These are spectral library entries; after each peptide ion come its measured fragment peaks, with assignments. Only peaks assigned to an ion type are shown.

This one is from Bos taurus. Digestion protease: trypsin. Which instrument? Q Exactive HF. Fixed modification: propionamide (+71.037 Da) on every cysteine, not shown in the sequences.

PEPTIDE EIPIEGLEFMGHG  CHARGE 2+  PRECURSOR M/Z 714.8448
1) picco 110.071 int. 12 (imm(H))
2) picco 120.081 int. 100 (imm(F))
3) picco 143.117 int. 9 (internal GL-CO)
4) picco 171.113 int. 10 (internal GL)
5) picco 183.149 int. 99 (internal IP-CO)
6) picco 211.144 int. 60 (internal IP)
7) picco 213.098 int. 23 (y2)
8) picco 215.139 int. 62 (a2)
9) picco 243.133 int. 16 (b2)
10) picco 270.120 int. 17 (y3)
11) picco 340.186 int. 30 (b3)
12) picco 548.232 int. 16 (y5)
13) picco 593.781 int. 60 (y11²⁺)
14) picco 847.376 int. 38 (y8)
15) picco 958.407 int. 17 (y9-H2O)
16) picco 976.416 int. 69 (y9)
17) picco 1089.498 int. 15 (y10)
P(correct): 99%

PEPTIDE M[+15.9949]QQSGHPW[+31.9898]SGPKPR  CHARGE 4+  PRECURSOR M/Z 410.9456
1) picco 175.119 int. 13 (y1)
2) picco 249.163 int. 8 (y4²⁺)
3) picco 272.171 int. 22 (y2)
4) picco 319.503 int. 19 (y8³⁺)
5) picco 394.945 int. 16 (precursor-CH4SO⁴⁺)
6) picco 395.196 int. 10 (precursor-CH4SO⁴⁺ isotope)
7) picco 413.208 int. 14 (y11³⁺)
8) picco 421.713 int. 8 (y7-NH3²⁺)
9) picco 430.229 int. 8 (y7²⁺)
10) picco 478.750 int. 100 (y8²⁺)
11) picco 484.213 int. 7 (b5-CH4SO)
12) picco 554.347 int. 7 (y5)
13) picco 619.311 int. 7 (y11²⁺)
14) picco 641.372 int. 15 (y6)
15) picco 859.444 int. 7 (y7)
16) picco 956.488 int. 8 (y8)
P(correct): 90%

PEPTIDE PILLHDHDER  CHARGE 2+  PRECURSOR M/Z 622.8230
1) picco 86.097 int. 15 (imm(L/I))
2) picco 110.072 int. 18 (imm(H))
3) picco 175.119 int. 24 (y1)
4) picco 183.150 int. 55 (a2)
5) picco 211.144 int. 71 (b2)
6) picco 304.161 int. 100 (y2)
7) picco 324.229 int. 52 (b3)
8) picco 404.668 int. 13 (y6²⁺)
9) picco 461.213 int. 11 (y7²⁺)
10) picco 505.178 int. 11 (internal HDHD)
11) picco 517.755 int. 24 (y8²⁺)
12) picco 556.246 int. 31 (y4)
13) picco 671.273 int. 21 (y5)
14) picco 689.390 int. 10 (b6)
15) picco 808.337 int. 55 (y6)
16) picco 921.412 int. 30 (y7)
17) picco 941.486 int. 25 (b8)
18) picco 1034.492 int. 24 (y8)
P(correct): 99%